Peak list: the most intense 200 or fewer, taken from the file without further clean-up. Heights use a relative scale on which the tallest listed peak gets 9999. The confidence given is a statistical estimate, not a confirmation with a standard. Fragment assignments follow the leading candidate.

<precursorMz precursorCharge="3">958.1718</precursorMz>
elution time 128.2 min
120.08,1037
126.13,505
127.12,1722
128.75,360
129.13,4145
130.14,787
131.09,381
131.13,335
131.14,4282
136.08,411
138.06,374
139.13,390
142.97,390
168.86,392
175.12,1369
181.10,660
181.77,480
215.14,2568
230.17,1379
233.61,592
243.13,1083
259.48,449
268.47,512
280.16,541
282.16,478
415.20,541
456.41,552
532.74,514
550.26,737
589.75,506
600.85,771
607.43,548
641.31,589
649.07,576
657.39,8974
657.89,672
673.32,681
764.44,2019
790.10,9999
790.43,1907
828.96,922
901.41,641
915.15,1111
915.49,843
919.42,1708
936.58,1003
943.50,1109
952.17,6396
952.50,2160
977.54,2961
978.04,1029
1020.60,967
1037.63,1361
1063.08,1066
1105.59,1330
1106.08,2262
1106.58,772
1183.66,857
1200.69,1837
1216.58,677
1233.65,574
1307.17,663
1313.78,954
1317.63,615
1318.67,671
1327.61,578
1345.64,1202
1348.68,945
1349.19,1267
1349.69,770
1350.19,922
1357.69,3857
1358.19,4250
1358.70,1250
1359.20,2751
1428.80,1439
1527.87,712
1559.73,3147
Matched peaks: {"175.12": "y_1", "936.58": "y_6", "1037.63": "y_7", "1200.69": "y_8", "600.85": "y_8(2+)", "1313.78": "y_9", "657.39": "y_9(2+)", "1428.80": "y_10", "1527.87": "y_11", "764.44": "y_11(2+)", "828.96": "y_12(2+)", "977.54": "y_15(2+)", "1063.08": "y_17(2+)", "915.15": "y_22(3+)", "243.13": "b_2", "919.42": "b_8", "1345.64": "b_12", "673.32": "b_12(2+)", "1559.73": "b_14", "1020.60": "y_7-NH3", "1183.66": "y_8-NH3", "1233.65": "y_20-NH3(2+)", "1307.17": "y_21-NH3(2+)", "901.41": "b_8-H2O", "550.26": "b_10-H2O(2+)", "215.14": "a_2", "952.17": "prec-H2O(3+)", "415.20": "int. SRGN", "641.31": "int. PTVEVD", "120.08": "immonium F", "136.08": "immonium Y", "230.17": "intact tag", "126.13": "reporter ion", "127.12": "reporter ion", "129.13": "reporter ion", "130.14": "reporter ion", "131.13": "reporter ion", "131.14": "reporter ion", "657.89": "y_9(2+) 13C", "915.49": "y_22(3+) 13C", "952.50": "prec-H2O(3+) 13C", "978.04": "y_15(2+) 13C"}
Match: EIFDSRGNPTVEVDLYTSK[TMT6plex]GLFR (very strong, 99%)
Mods: a TMT 6/10/11-plex tag on K19 | Chemical formula: C126[13C]4H203N32[15N]O40 | Precursor error: -1.2 ppm | Intensity explained: 60% | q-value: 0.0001 | Protein match: phosphopyruvate hydratase (ENO1, A0ABI8AHC4) | Protein positions: 10-32 | Protein's organism: Felis catus

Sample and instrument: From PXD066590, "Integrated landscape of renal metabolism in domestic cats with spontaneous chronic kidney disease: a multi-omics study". Species: Felis catus. The sample: material: kidney medulla. Enzyme: trypsin. Data acquired on Orbitrap Fusion Lumos.